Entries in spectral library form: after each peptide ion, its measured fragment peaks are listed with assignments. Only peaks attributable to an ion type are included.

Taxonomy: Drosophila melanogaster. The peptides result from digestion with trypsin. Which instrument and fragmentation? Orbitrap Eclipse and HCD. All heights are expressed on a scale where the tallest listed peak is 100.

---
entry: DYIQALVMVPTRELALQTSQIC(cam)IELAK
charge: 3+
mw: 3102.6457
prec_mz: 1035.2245
x: [200.102,218.150,242.149,251.102,279.098,313.187,331.233,392.182,403.165,460.275,520.240,563.280,573.267,573.359,574.250,591.276,668.371,686.353,704.360,733.391,803.425,846.476,974.535,1027.559,1061.568,1085.596,1151.114,1151.617,1162.608,1200.651,1201.152,1257.195,1257.690,1272.674,1290.671,1292.699,1356.731,1403.752,1474.793,1475.789,1498.776,1700.893]
rel_int: [26.75,22.48,26.10,65.93,70.87,42.93,18.82,44.55,11.73,29.20,23.22,18.58,12.53,17.43,11.64,77.13,20.70,11.33,36.75,38.26,22.27,32.89,13.81,17.64,38.47,29.38,62.14,100.00,37.35,56.44,94.30,35.54,70.27,19.11,23.62,34.17,15.26,14.27,15.07,16.15,11.39,16.23]
ann: ["int QA","y2","int IQ","a2","b2","int IQA","y3","b3","int C(cam)IE","y4","b4","a5","b5-H2O","y5","b5-NH3","b5","int PTRELA","b6-H2O","b6","y6","b7","y7","y8","y18-NH3^2","y9","y19^2","y20^2","y20^2 isotope","y10","y21^2","y21^2 isotope","y22^2","y22^2 isotope","y11-H2O","y11","y23^2","y24^2","y12","y13","y13 isotope","b13-H2O","b15"]
How sure: high, 99%

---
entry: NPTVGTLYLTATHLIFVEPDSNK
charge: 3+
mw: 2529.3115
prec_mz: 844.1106
x: [173.128,183.113,195.076,201.123,212.103,261.158,295.141,313.151,348.187,394.208,560.268,666.355,689.310,786.402,788.381,924.480,935.444,981.019,1048.532,1060.055,1109.598,1161.615,1298.669,1399.714,1470.762,1571.808]
rel_int: [36.79,21.91,26.34,36.38,56.79,23.60,66.41,20.76,28.88,27.88,100.00,24.06,27.56,20.96,38.84,36.21,61.23,22.27,56.49,50.34,24.24,37.60,23.88,20.02,18.65,22.89]
ann: ["int TV-CO","int TV-H2O","b2-NH3","int TV","b2","y2","b3-H2O","b3","y3","b4-H2O","y5","b7-NH3","y6","y14^2","y7","y16^2","y8","y17^2","y9","y19^2","y20^2","y10","y11","y12","y13","y14"]
How sure: high, 99%

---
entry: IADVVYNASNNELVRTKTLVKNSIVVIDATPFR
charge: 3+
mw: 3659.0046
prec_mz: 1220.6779
x: [185.128,270.145,286.140,300.156,371.229,385.208,399.224,402.213,470.297,498.292,591.325,706.351,819.436,846.435,918.504,1017.571,1079.639,1101.102,1130.657,1165.148,1185.714,1213.661,1215.003,1217.688,1307.260,1322.227,1331.732,1364.274,1407.797,1421.298,1443.316,1459.828,1491.825,1500.336,1535.354,1558.895,1573.359,1581.868,1622.891,1631.401,1773.028]
rel_int: [8.95,10.23,15.30,82.22,48.63,31.44,52.49,10.68,11.19,23.69,87.83,16.70,22.10,8.76,31.01,49.27,11.65,8.68,19.30,18.67,9.95,11.35,36.23,32.92,8.29,11.85,60.13,11.89,36.68,9.74,33.88,45.44,12.01,60.52,10.82,18.23,18.20,100.00,12.36,42.42,10.44]
ann: ["b2","int ATP","int ADV","b3","a4","int ADVV","b4","y3-NH3","a5","b5","y5","y6","y7","b8","y8","y9","y19^2","b20^2","y10","b21^2","y21^2","b22-NH3^2","parent-NH3^3","y11","y23^2","b24^2","y12","y24^2","y25^2","b26^2","y26^2","y13","y27-NH3^2","y27^2","b28^2","y14","y28-NH3^2","y28^2","y29-NH3^2","y29^2","y16"]
How sure: high, 99%

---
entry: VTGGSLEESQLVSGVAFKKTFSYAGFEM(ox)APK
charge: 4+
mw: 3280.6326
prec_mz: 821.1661
x: [173.128,183.113,201.123,202.082,216.098,240.134,244.165,287.172,297.155,315.166,462.236,644.327,738.350,773.367,795.370,802.410,866.408,919.962,920.462,960.823,970.450,988.459,998.007,1009.519,1027.846,1029.474,1041.522,1061.530,1091.057,1101.540,1116.504,1147.599,1211.632,1255.145,1263.582,1300.627,1311.159,1319.669,1364.617,1384.188,1384.694,1492.718]
rel_int: [100.00,23.68,57.67,16.44,21.45,25.53,36.47,15.72,24.06,27.82,18.14,12.08,15.83,13.70,41.02,14.08,32.40,14.68,19.19,15.06,19.48,18.28,33.80,28.20,30.95,19.62,98.92,11.28,58.05,15.76,31.75,30.46,12.64,30.06,16.66,12.33,12.34,38.96,24.51,16.96,34.37,16.57]
ann: ["a2","b2-H2O","b2","int GGS","int SQ","b3-H2O","y2","a4","b4-H2O","b4","y4","b7","y6","b8","y7","y8-CH4SO","y8","y16^2","y16^2 isotope","y26^3","b10-H2O","b10","y18^2","y19-CH4SO^2","y29^3","y9","y19^2","y30^3","y20^2","b11","y10","y21^2","y22^2","y23^2","y11","y12-CH4SO","y24-NH3^2","y24^2","y12","y25^2","y25^2 isotope","y13"]
How sure: high, 99%